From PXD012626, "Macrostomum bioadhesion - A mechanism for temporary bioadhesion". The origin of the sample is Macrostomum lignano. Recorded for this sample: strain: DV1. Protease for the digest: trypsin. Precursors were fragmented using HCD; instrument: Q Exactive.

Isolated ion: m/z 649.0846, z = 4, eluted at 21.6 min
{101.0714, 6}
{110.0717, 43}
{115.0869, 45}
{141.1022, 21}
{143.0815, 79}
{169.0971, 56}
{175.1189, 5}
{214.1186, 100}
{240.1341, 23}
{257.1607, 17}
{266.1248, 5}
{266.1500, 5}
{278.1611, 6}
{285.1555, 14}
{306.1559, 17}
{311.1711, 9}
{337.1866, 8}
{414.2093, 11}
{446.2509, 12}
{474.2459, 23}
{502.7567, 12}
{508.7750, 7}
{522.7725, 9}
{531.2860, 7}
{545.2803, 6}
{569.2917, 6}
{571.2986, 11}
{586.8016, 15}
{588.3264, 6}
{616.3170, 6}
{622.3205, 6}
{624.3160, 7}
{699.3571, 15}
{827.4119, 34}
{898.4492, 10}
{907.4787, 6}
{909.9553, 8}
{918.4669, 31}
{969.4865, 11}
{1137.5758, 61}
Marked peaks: 175.1189 y1 +R, 545.2803 y4 +NQQ, 616.3170 y5 +A, 827.4119 y7 +PN, 414.2093 y7++, 898.4492 y8 +A, 969.4865 y9 +A, 1137.5758 y11 +PA, 569.2917 y11++, 918.4669 y18++, 143.0815 b2 +AA, 214.1186 b3 +A, 285.1555 b4 +A, 909.9553 y18-NH3++, 115.0869 a2, 257.1607 a4, 141.1022 int AP-CO, 169.0971 int AP, 240.1341 int AAP, 266.1248 int HQ, 266.1500 int PAP, 306.1559 int PAH, 311.1711 int AAAP, 337.1866 int APAP, 474.2459 int PAPAH, 571.2986 int PAPAHP, 101.0714 Imm-Q, 110.0717 Imm-H
Ranked matches:
1) AAAAPAPAHPPAPAHQPAAAPNANQQR [fairly high, 90%]
PTMs: none | Calculated mass: 2592.3058 Da | Mass error: +1.3 ppm | Explained intensity: 86% | Backbone bonds with an ion: 11 of 26 | Residues whose order the peaks leave open: P5-H9, P10-Q16, P17-A18, P21-N22, N24-Q26